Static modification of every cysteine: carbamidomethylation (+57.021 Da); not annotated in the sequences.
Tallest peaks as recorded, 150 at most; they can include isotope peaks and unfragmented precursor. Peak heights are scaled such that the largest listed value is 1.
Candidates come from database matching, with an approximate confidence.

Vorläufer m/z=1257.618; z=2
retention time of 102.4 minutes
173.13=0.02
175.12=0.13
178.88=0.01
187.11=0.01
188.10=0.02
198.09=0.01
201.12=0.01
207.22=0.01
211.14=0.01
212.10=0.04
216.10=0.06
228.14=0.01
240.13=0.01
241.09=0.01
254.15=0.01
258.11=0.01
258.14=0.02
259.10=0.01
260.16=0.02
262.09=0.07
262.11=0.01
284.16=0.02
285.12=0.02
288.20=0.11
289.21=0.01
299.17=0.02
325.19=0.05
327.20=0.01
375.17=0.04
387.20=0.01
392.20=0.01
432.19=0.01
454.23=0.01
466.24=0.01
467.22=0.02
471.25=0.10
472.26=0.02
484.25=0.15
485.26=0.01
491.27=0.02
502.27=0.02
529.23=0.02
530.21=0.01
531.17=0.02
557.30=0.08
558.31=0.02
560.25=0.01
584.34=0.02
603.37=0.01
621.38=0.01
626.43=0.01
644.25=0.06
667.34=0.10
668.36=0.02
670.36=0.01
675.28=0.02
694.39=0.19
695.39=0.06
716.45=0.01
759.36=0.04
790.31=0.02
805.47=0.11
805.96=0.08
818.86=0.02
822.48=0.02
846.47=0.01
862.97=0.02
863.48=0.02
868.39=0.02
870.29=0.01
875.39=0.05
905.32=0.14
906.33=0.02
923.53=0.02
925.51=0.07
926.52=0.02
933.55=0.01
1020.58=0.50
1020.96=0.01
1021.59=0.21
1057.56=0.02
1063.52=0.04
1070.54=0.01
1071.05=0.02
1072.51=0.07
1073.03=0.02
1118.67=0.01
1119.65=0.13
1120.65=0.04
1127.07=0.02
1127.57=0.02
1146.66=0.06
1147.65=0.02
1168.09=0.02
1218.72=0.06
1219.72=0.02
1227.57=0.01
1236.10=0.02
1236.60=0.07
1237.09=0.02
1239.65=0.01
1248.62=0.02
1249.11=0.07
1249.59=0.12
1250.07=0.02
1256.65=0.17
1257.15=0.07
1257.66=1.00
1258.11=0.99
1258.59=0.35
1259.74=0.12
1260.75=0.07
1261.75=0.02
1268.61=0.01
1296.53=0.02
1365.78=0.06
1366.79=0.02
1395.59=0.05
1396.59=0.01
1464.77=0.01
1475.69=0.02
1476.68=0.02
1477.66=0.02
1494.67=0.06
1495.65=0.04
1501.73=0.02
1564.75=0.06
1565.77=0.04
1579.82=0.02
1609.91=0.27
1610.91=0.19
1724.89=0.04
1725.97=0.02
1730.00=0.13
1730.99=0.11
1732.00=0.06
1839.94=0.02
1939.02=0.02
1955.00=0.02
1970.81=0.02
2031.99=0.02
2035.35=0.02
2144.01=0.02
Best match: TCLGQDDDPFFVVPTKPLPPDR
Posterior probability: 99%
Modifications: only the fixed ones; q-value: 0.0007; Measured neutral mass: 2513.221 Da
Identified fragments:
m/z 175.12: y1
m/z 387.20: y3
m/z 484.25: y4
m/z 694.39: y6
m/z 822.48: y7
m/z 923.53: y8
m/z 1020.58: y9
m/z 1119.65: y10
m/z 1218.72: y11
m/z 1365.78: y12
m/z 1609.91: y14
m/z 805.47: y14^2
m/z 862.97: y15^2
m/z 1839.94: y16
m/z 1955.00: y17
m/z 1070.54: y19^2
m/z 1127.07: y20^2
m/z 262.09: b2
m/z 375.17: b3
m/z 432.19: b4
m/z 560.25: b5
m/z 675.28: b6
m/z 790.31: b7
m/z 905.32: b8
m/z 1296.53: b11
m/z 1395.59: b12
m/z 1494.67: b13
m/z 466.24: y4-18
m/z 467.22: y4-17
m/z 1477.66: b13-17
m/z 1248.62: p-18^2
m/z 1249.11: p-17^2
m/z 211.14: internal PL
m/z 299.17: internal LGQ
m/z 327.20: internal PTK
m/z 392.20: internal PFF
m/z 491.27: internal PFFV
m/z 485.26: y4+i
m/z 695.39: y6+i
m/z 906.33: b8+i
m/z 1021.59: y9+i
m/z 1120.65: y10+i
m/z 1127.57: y20^2+i
m/z 1219.72: y11+i
m/z 1366.79: y12+i
m/z 1396.59: b12+i
m/z 1610.91: y14+i

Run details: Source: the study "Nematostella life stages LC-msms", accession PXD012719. Source species: Nematostella vectensis. The peptides come from proteins digested with trypsin. Fragmentation by HCD; spectra measured on Q Exactive.